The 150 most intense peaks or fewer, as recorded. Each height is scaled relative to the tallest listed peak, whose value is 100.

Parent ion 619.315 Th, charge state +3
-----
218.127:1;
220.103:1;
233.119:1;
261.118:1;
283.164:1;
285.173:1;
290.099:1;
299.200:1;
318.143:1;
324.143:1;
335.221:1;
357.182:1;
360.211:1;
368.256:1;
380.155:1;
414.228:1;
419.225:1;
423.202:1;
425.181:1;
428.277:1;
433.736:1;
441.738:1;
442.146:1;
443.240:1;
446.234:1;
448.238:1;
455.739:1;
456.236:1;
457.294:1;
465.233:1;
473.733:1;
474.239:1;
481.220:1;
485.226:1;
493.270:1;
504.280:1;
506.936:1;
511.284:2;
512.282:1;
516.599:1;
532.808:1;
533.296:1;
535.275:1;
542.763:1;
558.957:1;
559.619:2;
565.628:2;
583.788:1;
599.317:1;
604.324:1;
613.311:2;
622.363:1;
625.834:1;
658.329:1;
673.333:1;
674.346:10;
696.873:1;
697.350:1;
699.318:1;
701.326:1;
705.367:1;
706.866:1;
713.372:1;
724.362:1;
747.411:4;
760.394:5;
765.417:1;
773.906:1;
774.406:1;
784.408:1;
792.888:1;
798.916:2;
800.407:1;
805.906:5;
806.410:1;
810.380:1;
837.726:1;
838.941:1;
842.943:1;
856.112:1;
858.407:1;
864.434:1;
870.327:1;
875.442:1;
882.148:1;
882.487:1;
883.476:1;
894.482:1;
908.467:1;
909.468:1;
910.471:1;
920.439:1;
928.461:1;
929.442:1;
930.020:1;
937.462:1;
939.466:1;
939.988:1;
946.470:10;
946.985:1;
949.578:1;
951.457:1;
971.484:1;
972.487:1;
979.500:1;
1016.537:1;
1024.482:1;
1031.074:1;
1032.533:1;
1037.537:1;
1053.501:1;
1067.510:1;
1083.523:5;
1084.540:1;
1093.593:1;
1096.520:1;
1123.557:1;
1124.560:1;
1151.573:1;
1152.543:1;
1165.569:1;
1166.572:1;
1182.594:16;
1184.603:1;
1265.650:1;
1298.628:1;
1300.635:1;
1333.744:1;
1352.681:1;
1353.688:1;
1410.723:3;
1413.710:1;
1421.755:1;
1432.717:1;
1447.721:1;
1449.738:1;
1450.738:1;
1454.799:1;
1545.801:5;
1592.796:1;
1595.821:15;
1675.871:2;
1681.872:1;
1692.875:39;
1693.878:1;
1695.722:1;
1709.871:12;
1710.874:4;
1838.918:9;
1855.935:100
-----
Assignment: YPGKIDVHWTRAGEVQ (99%)
Elemental formula: C84H126N24O24
Theoretical neutral mass: 1854.9377 Da
Bonds covered: 11 of 15
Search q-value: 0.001
Protein match: Zinc-alpha-2-glycoprotein (AZGP1, P25311)
Residues: 231-246
Species: Homo sapiens
Stretches of unproven order: I5-D6, T10-R11, A12-E14
Peaks accounted for:
* 261.118 = b2
* 318.143 = b3
* 324.143 = internal HW
* 357.182 = y3-H2O
* 414.228 = internal GKID
* 446.234 = b4
* 455.739 = b8(2+)
* 456.236 = b8(2+) isotope
* 465.233 = y8-NH3(2+)
* 473.733 = y8(2+)
* 485.226 = y5-H2O
* 511.284 = internal PGKID
* 512.282 = internal PGKID isotope
* 613.311 = parent-H2O(3+)
* 674.346 = b6
* 697.350 = y12-NH3(2+)
* 760.394 = y7
* 805.906 = b14(2+)
* 806.410 = b14(2+) isotope
* 928.461 = y8-H2O
* 929.442 = y8-NH3
* 946.470 = y8
* 1083.523 = y9
* 1084.540 = y9 isotope
* 1165.569 = y10-NH3
* 1166.572 = y10-NH3 isotope
* 1182.594 = y10
* 1353.688 = b11
* 1410.723 = y12
* 1592.796 = b14-H2O
* 1595.821 = y14
* 1675.871 = y15-NH3
* 1681.872 = a15
* 1692.875 = y15
* 1693.878 = y15 isotope
* 1709.871 = b15
* 1710.874 = b15 isotope
* 1855.935 = parent

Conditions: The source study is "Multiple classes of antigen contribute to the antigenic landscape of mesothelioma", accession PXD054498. Taxonomy: Homo sapiens. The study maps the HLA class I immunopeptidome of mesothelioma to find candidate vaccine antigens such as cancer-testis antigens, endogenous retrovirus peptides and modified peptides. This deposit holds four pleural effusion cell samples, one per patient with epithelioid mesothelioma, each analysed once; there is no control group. Conditions of this sample: material: pleural effusion cells; clinical group: epithelioid malignant pleural mesothelioma; extract: HLA class I peptides (W6/32 immunoprecipitation). Enzyme field: none; sample not digested. Recorded on Bruker Daltonics timsTOF series.